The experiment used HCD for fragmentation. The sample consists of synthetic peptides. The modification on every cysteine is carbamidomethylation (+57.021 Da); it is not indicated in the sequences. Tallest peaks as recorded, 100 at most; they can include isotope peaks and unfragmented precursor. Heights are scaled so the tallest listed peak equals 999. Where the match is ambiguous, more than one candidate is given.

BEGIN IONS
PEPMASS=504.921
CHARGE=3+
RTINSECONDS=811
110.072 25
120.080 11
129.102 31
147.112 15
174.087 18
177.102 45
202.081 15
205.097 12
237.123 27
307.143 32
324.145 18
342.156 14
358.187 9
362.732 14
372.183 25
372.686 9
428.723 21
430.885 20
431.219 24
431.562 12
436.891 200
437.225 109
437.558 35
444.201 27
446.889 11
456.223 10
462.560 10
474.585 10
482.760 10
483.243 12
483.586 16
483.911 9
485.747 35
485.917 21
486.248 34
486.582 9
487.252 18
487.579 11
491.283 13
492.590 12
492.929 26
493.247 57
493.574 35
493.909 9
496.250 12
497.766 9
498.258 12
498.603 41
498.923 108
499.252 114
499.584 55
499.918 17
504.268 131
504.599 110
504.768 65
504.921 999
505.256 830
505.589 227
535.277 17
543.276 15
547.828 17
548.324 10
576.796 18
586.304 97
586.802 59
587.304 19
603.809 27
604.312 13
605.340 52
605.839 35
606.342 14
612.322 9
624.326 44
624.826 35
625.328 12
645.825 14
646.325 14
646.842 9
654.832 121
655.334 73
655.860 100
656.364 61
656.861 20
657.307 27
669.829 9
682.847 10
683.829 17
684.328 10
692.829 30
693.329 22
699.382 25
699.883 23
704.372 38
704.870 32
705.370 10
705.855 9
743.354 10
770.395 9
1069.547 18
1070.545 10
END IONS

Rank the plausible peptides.
GFHSRSALNVHCK
Assignment confidence: 99%
Other possibilities: none in contention

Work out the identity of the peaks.
147.112 -> y1, 307.143 -> y2, 444.201 -> y3, 543.276 -> y4, 657.307 -> y5, 770.395 -> y6, 586.304 -> y10²⁺, 654.832 -> y11²⁺, 436.891 -> y11³⁺, 205.097 -> b2, 342.156 -> b3, 743.354 -> b7, 372.183 -> b7²⁺, 428.723 -> b8²⁺, 485.747 -> b9²⁺, 1069.547 -> b10, 535.277 -> b10²⁺, 603.809 -> b11²⁺, 683.829 -> b12²⁺, 129.102 -> y1-H2O, 456.223 -> y8-NH3²⁺, 645.825 -> y11-H2O²⁺, 646.325 -> y11-NH3²⁺, 324.145 -> b3-H2O, 177.102 -> a2, 498.923 -> prec-H2O³⁺, 499.252 -> prec-NH3³⁺, 504.921 -> prec³⁺, 110.072 -> H immonium, 120.080 -> F immonium, 372.686 -> b7²⁺ 13C, 437.225 -> y11³⁺ 13C, 437.558 -> y11³⁺ 13C2, 486.248 -> b9²⁺ 13C, 499.584 -> prec-NH3³⁺ 13C, 499.918 -> prec-NH3³⁺ 13C2, 505.256 -> prec³⁺ 13C, 505.589 -> prec³⁺ 13C2, 586.802 -> y10²⁺ 13C, 587.304 -> y10²⁺ 13C2, 604.312 -> b11²⁺ 13C, 655.334 -> y11²⁺ 13C, 684.328 -> b12²⁺ 13C, 1070.545 -> b10 13C